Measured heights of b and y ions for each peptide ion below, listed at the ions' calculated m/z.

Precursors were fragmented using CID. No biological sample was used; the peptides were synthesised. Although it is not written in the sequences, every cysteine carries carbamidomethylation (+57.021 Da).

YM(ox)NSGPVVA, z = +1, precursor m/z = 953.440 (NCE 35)
288.192(1)[y3] 311.106(1)[b2]
385.245(6)[y4] 425.149(4)[b3]
442.266(5)[y5] 512.181(5)[b4]
529.298(6)[y6] 569.202(6)[b5]
643.341(18)[y7] 666.255(3)[b6]
765.324(21)[b7] 790.376(2)[y8]
864.392(100)[b8]

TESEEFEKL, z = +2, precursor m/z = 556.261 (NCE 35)
231.098(34)[b2] 260.197(11)[y2]
318.130(3)[b3] 389.239(5)[y3]
397.700(1)[y6++] 441.216(2)[y7++]
447.172(3)[b4] 490.714(12)[b8++]
505.737(1)[y8++] 536.308(10)[y4]
576.215(5)[b5] 665.350(8)[y5]
723.283(3)[b6] 794.393(7)[y6]
852.326(20)[b7] 881.425(100)[y7]
980.421(12)[b8] 1010.468(1)[y8]

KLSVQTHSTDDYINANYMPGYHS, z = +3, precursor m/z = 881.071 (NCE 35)
329.200(1)[b6++] 329.218(1)[b3]
346.147(1)[y6++] 406.172(2)[y3]
428.287(3)[b4] 441.246(3)[b8++]
463.194(4)[y4] 491.769(1)[b9++]
520.219(1)[y9++] 549.283(6)[b10++]
556.345(4)[b5] 560.246(63)[y5]
577.240(3)[y10++] 606.796(21)[b11++]
633.782(4)[y11++] 657.393(4)[b6]
688.328(39)[b12++] 691.287(37)[y6]
715.314(6)[y12++] 744.870(86)[b13++]
772.827(6)[y13++] 794.452(12)[b7]
801.892(25)[b14++] 830.341(6)[y14++]
837.410(69)[b15++] 854.350(35)[y7]
894.432(17)[b16++] 924.381(2)[y16++]
968.393(38)[y8] 975.963(67)[b17++]
992.910(3)[y17++] 1039.430(23)[y9]
1041.484(100)[b18++] 1043.434(9)[y18++]
1090.010(3)[b19++] 1097.559(2)[b10]
1107.463(1)[y19++] 1118.521(4)[b20++]
1153.473(41)[y10] 1200.052(21)[b21++]
1200.514(21)[y21++] 1212.585(4)[b11]
1257.056(10)[y22++] 1266.557(6)[y11]
1268.582(3)[b22++] 1375.649(4)[b12]
1429.620(6)[y12] 1488.733(5)[b13]
1544.647(1)[y13] 1602.776(1)[b14]
1659.674(1)[y14] 1847.754(1)[y16]

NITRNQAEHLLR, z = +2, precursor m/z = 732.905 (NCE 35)
228.134(11)[b2] 288.203(6)[y2]
329.182(3)[b3] 364.196(1)[b6++]
369.716(2)[y6++] 399.714(2)[b7++]
401.287(6)[y3] 464.236(3)[b8++]
485.283(12)[b4] 490.767(8)[y8++]
532.765(67)[b9++] 538.346(91)[y4]
589.307(45)[b10++] 599.326(8)[b5]
619.342(11)[y10++] 645.849(16)[b11++]
667.389(19)[y5] 675.884(30)[y11++]
727.385(4)[b6] 738.426(7)[y6]
798.422(12)[b7] 866.484(18)[y7]
927.464(100)[b8] 980.527(32)[y8]
1064.523(14)[b9] 1136.628(1)[y9]
1177.607(11)[b10] 1237.676(1)[y10]
1290.691(32)[b11] 1350.760(1)[y11]

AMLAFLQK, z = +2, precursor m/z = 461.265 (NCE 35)
147.113(2)[y1] 203.085(30)[b2]
268.166(1)[y4++] 275.171(2)[y2]
316.169(15)[b3] 360.226(13)[y6++]
387.206(9)[b4] 388.255(6)[y3]
425.746(7)[y7++] 534.274(5)[b5]
535.324(19)[y4] 606.361(42)[y5]
647.359(4)[b6] 719.445(100)[y6]
775.417(7)[b7] 850.486(1)[y7]

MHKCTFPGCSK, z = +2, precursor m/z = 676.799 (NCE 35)
234.145(7)[y2] 269.107(81)[b2]
274.628(1)[y5++] 348.163(1)[y6++]
394.175(4)[y3] 397.202(17)[b3]
403.178(3)[b6++] 451.197(8)[y4]
480.215(3)[b8++] 542.749(27)[y9++]
548.250(100)[y5] 557.232(20)[b4]
560.230(3)[b9++] 611.279(52)[y10++]
658.280(49)[b5] 695.318(20)[y6]
796.366(26)[y7] 805.348(53)[b6]
902.401(5)[b7] 956.396(92)[y8]
959.423(4)[b8] 1084.491(91)[y9]
1119.453(8)[b9] 1206.485(4)[b10]
1221.550(2)[y10]

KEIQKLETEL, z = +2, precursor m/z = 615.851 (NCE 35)
258.145(5)[b2] 261.145(6)[y2]
314.195(2)[b5++] 362.192(13)[y3]
371.229(28)[b3] 430.740(1)[y7++]
435.258(3)[b7++] 485.782(17)[b8++]
487.282(3)[y8++] 491.235(6)[y4]
499.287(23)[b4] 550.303(100)[b9++]
604.319(9)[y5] 627.382(23)[b5]
732.414(33)[y6] 740.466(29)[b6]
860.472(19)[y7] 869.509(57)[b7]
970.557(33)[b8] 973.556(40)[y8]
1099.599(2)[b9] 1102.599(53)[y9]

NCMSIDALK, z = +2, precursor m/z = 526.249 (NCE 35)
260.197(3)[y2] 275.081(39)[b2]
280.176(1)[y5++] 331.234(6)[y3]
389.212(2)[y7++] 406.121(15)[b3]
446.261(12)[y4] 469.228(24)[y8++]
493.153(4)[b4] 559.345(11)[y5]
606.237(1)[b5] 646.377(51)[y6]
721.264(3)[b6] 777.417(100)[y7]
792.302(1)[b7] 905.386(3)[b8]
937.448(1)[y8]

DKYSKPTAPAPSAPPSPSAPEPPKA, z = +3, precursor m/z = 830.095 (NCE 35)
244.129(1)[b2] 271.153(1)[y5++]
315.203(2)[y3] 319.679(1)[y6++]
355.198(1)[y7++] 360.190(1)[b6++]
407.193(2)[b3] 412.255(18)[y4]
446.232(1)[b8++] 447.240(2)[y9++]
490.756(1)[y10++] 494.225(3)[b4]
530.277(3)[b10++] 539.282(3)[y11++]
541.298(3)[y5] 578.803(3)[b11++]
587.809(100)[y12++] 622.320(9)[b5]
623.327(6)[y13++] 638.351(9)[y6]
657.838(38)[b13++] 666.843(23)[y14++]
706.364(18)[b14++] 709.388(4)[y7]
715.370(39)[y15++] 719.372(5)[b6]
750.888(41)[y16++] 796.420(9)[y8]
798.407(30)[b16++] 799.415(14)[y17++]
846.933(3)[b17++] 885.457(2)[y19++]
890.449(2)[b18++] 891.457(7)[b8]
893.473(10)[y9] 925.968(5)[b19++]
933.983(10)[y20++] 974.494(4)[b20++]
980.505(4)[y10] 988.510(3)[b9]
1039.016(23)[b21++] 1041.547(4)[y22++]
1059.547(17)[b10] 1077.557(32)[y11]
1087.542(1)[b22++] 1123.079(7)[y23++]
1136.068(2)[b23++] 1156.600(2)[b11]
1174.610(67)[y12] 1243.632(2)[b12]
1245.647(3)[y13] 1314.669(36)[b13]
1332.679(10)[y14] 1411.722(1)[b14]
1429.732(2)[y15] 1500.769(1)[y16]
1595.806(1)[b16] 1597.822(1)[y17]

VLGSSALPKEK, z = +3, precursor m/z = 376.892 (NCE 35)
147.113(1)[y1] 213.160(18)[b2]
251.155(1)[y4++] 270.181(1)[b3]
276.155(1)[y2] 307.697(1)[y5++]
343.216(1)[y6++] 357.213(1)[b4]
386.732(1)[y7++] 404.250(1)[y3]
427.261(1)[b9++] 430.248(1)[y8++]
444.245(1)[b5] 458.759(100)[y9++]
491.782(1)[b10++] 501.303(3)[y4]
515.282(23)[b6] 515.301(23)[y10++]
614.387(1)[y5] 628.366(1)[b7]
685.424(1)[y6] 772.456(1)[y7]

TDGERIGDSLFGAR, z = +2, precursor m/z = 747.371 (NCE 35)
217.082(1)[b2] 246.156(1)[y2]
274.103(1)[b3] 303.178(1)[y3]
383.198(1)[y7++] 403.146(1)[b4]
450.246(2)[y4] 466.209(1)[b9++]
468.251(1)[y9++] 522.751(1)[b10++]
546.301(9)[y10++] 559.247(2)[b5]
563.330(1)[y5] 596.286(1)[b11++]
610.823(1)[y11++] 624.796(1)[b12++]
639.333(100)[y12++] 650.362(40)[y6]
660.315(1)[b13++] 672.331(1)[b6]
696.847(1)[y13++] 729.353(7)[b7]
765.389(1)[y7] 822.410(5)[y8]
844.380(29)[b8] 931.412(1)[b9]
935.495(4)[y9] 1044.496(1)[b10]
1091.596(1)[y10] 1191.564(2)[b11]
1220.638(1)[y11] 1248.585(1)[b12]
1277.660(1)[y12] 1319.623(2)[b13]

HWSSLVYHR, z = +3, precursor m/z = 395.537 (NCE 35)
156.593(3)[y2++] 175.119(7)[y1]
238.124(25)[y3++] 249.608(2)[b4++]
287.658(21)[y4++] 306.150(3)[b5++]
312.178(27)[y2] 324.146(5)[b2]
344.200(4)[y5++] 355.685(5)[b6++]
387.716(4)[y6++] 411.178(1)[b3]
431.233(9)[y7++] 437.216(1)[b7++]
475.241(100)[y3] 498.210(16)[b4]
505.746(6)[b8++] 524.272(26)[y8++]
574.310(25)[y4] 611.294(52)[b5]
687.394(1)[y5] 710.362(16)[b6]
774.426(1)[y6] 861.458(1)[y7]
873.425(2)[b7]

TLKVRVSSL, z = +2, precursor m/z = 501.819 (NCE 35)
215.139(9)[b2] 219.134(4)[y2]
281.171(1)[y5++] 299.705(1)[b5++]
306.166(1)[y3] 330.706(1)[y6++]
343.234(3)[b3] 349.240(1)[b6++]
392.756(6)[b7++] 394.753(100)[y7++]
405.234(1)[y4] 436.272(10)[b8++]
442.302(10)[b4] 451.295(13)[y8++]
561.336(23)[y5] 598.404(4)[b5]
660.404(56)[y6] 697.472(4)[b6]
784.504(4)[b7] 788.499(55)[y7]
871.536(1)[b8] 901.583(1)[y8]

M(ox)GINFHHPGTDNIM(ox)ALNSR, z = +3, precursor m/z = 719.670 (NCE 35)
205.064(1)[b2] 245.143(3)[y4++]
262.151(6)[y2] 318.148(15)[b3]
354.179(4)[y6++] 376.194(11)[y3]
410.721(5)[y7++] 427.192(6)[b7++]
432.191(4)[b4] 475.719(4)[b8++]
489.278(14)[y4] 504.229(6)[b9++]
560.315(24)[y5] 579.260(11)[b5]
604.290(15)[y11++] 612.267(35)[b11++]
652.817(100)[y12++] 669.288(36)[b12++]
707.350(90)[y6] 725.830(11)[b13++]
789.876(22)[y14++] 799.348(19)[b14++]
820.435(15)[y7] 834.867(18)[b15++]
853.377(68)[b7] 863.410(15)[y15++]
891.409(13)[b16++] 920.431(72)[y16++]
934.477(36)[y8] 948.430(10)[b17++]
950.430(6)[b8] 976.973(4)[y17++]
991.946(7)[b18++] 1007.452(1)[b9]
1049.504(9)[y9] 1108.499(2)[b10]
1150.552(4)[y10] 1207.574(4)[y11]
1223.526(2)[b11] 1304.626(16)[y12]
1441.685(1)[y13]